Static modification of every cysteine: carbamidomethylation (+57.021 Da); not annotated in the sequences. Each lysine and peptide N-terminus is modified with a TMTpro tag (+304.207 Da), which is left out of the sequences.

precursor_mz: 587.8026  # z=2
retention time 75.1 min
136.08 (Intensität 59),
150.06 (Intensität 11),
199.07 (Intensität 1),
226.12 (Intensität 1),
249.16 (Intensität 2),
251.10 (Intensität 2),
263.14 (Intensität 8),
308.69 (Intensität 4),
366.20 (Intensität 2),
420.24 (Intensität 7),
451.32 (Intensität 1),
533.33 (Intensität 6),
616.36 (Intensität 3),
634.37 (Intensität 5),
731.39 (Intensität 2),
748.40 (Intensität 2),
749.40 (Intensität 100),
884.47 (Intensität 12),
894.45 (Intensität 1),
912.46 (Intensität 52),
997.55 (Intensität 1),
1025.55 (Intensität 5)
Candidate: DLTDYLM, confident
Elemental formula: C46[13C]7H84N8[15N]2O17S | Mass error: -0.5 ppm | Share of listed intensity explained: 95% | Bond coverage: 6 of 6 | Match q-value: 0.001 | Specificity: one end was not made by the enzyme
Annotated peaks: 150.06 is y1; 263.14 is y2; 420.24 is b1; 533.33 is b2; 634.37 is b3; 749.40 is b4; 912.46 is b5; 1025.55 is b6; 616.36 is b3-H2O; 731.39 is b4-H2O; 894.45 is b5-H2O; 884.47 is a5; 997.55 is a6; 136.08 is immonium Y

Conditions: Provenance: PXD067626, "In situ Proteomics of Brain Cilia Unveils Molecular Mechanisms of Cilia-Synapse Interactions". The sample was sourced from Mus musculus. Sample details: extract: streptavidin-enriched biotinylated proteins; fraction: fraction 4. Peptides were generated by digestion with trypsin. Fragmentation by HCD.